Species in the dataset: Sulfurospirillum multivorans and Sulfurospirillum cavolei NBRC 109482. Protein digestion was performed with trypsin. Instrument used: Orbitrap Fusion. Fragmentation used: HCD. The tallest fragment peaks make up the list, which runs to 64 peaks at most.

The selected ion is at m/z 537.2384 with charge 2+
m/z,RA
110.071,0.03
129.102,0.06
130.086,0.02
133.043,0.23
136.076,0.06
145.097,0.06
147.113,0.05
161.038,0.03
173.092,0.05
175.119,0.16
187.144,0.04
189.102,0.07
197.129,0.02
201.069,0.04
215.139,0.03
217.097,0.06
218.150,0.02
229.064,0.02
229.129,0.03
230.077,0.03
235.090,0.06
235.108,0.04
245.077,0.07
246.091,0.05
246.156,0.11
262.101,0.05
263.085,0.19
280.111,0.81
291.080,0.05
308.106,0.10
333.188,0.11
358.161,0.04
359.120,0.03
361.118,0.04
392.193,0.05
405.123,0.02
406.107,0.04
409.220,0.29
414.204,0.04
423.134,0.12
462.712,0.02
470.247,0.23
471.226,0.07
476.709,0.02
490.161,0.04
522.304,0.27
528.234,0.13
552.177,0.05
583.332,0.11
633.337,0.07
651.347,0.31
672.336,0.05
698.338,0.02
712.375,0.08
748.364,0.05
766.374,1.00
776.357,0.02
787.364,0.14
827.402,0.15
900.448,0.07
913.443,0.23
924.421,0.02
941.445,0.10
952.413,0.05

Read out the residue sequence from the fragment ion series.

The precursor has m/z 537.2384 and charge 2+, which gives a neutral mass of 1072.462 Da.

y ions in order from the C-terminus, measured from water plus a proton (19.018):
y1 175.119: +156.101 = R
y2 246.156: +71.037 = A
y3 409.220: +163.064 = Y
y4 522.304: +113.084 = L/I
y5 651.347: +129.043 = E
y6 766.374: +115.027 = D
y7 913.443: +147.069 = F
Going from the last y ion to the whole peptide (MH+): 160.03 = C(+57.02)

b ions, from the N-terminus, starting at a proton (1.007):
b2 308.106: +307.099 = maybe C(+57.02) + F; order not shown
b3 423.134: +115.028 = D
b4 552.177: +129.043 = E

The matching sequence is C[+57.0215]FDEIYAR, which has a calculated mass of 1072.465 Da. These steps cannot tell L from I.

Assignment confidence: almost certain
Labelled peaks:
133.043 → a1+
136.076 → immonium Y
175.119 → y1+
229.129 → y2-NH3+
235.108 → int(YA)
245.077 → int(DE)
246.156 → y2+
280.111 → a2+
308.106 → b2+
358.161 → int(DEI)
392.193 → y3-NH3+
405.123 → b3-H2O+
409.220 → y3+
423.134 → b3+
522.304 → y4+
528.234 → p-H2O++
552.177 → b4+
633.337 → y5-H2O+
651.347 → y5+
748.364 → y6-H2O+
766.374 → y6+
913.443 → y7+